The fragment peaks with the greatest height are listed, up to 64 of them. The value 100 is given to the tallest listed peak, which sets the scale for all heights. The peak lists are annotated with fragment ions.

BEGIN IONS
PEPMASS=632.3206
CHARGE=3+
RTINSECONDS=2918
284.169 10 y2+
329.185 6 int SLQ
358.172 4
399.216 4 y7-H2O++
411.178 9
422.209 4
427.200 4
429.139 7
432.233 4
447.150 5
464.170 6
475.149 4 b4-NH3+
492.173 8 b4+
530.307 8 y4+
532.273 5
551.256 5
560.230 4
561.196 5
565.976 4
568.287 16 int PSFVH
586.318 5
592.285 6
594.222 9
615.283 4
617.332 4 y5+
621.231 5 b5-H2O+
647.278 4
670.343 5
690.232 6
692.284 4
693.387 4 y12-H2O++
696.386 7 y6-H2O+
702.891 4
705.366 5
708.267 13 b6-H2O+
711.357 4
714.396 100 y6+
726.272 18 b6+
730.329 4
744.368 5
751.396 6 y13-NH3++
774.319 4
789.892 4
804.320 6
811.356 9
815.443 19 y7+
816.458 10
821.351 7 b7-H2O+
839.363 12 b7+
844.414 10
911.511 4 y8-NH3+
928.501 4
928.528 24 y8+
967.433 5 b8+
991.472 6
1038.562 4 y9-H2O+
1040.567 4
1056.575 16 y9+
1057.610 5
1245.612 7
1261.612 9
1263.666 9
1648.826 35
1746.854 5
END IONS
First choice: FNDDFSLQLTPSFVHK
Conf.: 99%
Other possibilities: none
Modified residues: none; Molecular formula: C88H127N21O26; Theoretical neutral mass: 1893.9261 Da; Intensity explained: 54%; Backbone bonds with an ion: 9 of 15; Measured neutral mass: 1893.940 Da; Order not fixed by the main ion series: F1-D4, F5-S6, F13-V14, H15-K16

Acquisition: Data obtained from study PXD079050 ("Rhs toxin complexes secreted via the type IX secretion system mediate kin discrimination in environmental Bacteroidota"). The origin of the sample is Chryseobacterium nematophagum. Recorded for this sample: material: culture supernatant (secreted proteins); time: overnight culture; extract: TCA precipitation. Protease: trypsin. The measurements were made on timsTOF HT.